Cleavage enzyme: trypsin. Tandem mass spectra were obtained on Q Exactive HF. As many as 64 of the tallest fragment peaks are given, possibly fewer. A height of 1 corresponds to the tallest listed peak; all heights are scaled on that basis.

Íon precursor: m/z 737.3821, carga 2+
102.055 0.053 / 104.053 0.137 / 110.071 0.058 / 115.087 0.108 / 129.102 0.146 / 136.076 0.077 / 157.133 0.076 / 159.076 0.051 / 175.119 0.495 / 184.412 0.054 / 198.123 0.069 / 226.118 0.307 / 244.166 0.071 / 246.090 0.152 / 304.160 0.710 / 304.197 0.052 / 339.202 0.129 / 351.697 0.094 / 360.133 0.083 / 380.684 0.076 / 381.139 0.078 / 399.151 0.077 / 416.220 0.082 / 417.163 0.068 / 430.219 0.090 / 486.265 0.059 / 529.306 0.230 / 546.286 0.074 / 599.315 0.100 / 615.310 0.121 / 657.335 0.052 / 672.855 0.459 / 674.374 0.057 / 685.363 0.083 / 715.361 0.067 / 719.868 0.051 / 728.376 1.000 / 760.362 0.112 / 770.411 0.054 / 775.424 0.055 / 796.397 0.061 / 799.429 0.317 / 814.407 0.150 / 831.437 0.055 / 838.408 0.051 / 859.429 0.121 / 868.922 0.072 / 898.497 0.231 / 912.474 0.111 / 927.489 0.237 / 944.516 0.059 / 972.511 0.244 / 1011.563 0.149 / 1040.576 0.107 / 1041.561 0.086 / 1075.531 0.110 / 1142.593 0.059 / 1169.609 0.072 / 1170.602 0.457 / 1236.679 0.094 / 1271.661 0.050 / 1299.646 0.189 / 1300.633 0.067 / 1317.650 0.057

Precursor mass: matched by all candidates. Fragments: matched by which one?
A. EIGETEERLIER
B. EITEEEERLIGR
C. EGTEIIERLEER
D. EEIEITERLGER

C

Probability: 99%
Matched peaks:
175.119  y1 +R
304.160  y2 +E
546.286  y4 +LE
831.437  y6 +ER
416.220  y6²⁺
944.516  y7 +I
529.306  y8²⁺ +I
672.855  y11²⁺ +GTE
417.163  b4
1041.561  b9
1170.602  b10 +E
1299.646  b11 +E
685.363  y5-NH3
814.407  y6-NH3
927.489  y7-NH3
1040.576  y8-NH3
1169.609  y9-NH3
399.151  b4-H2O
102.055  a1
159.076  a2
728.376  prec-H2O²⁺